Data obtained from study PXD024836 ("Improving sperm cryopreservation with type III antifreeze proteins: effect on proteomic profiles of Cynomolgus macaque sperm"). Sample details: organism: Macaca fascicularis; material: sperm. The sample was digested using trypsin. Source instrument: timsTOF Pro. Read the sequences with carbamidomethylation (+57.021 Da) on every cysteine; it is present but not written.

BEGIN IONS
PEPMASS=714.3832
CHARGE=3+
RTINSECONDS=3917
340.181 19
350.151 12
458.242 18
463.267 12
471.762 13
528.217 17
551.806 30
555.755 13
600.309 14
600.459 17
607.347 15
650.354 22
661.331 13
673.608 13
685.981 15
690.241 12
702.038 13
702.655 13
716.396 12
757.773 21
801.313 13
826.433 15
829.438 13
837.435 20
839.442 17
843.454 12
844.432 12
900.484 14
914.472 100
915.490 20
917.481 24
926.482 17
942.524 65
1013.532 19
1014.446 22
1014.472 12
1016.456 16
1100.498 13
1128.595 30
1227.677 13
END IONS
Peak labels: 914.472 y8, 942.524 b8, 1128.595 b9, 340.181 internal PLE, 1013.532 y9, 600.309 y10++, 829.438 b7, 471.762 b8++, 1227.677 b10, 843.454 y7
Likeliest peptide: YKPLEPTLWVAEPIDELK (good, 90%)
PTMs: none
Calculated monoisotopic mass: 2140.1456 Da
Bonds covered: 5 of 17
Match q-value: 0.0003
Order taken from the database: Y1-T7, E12-K18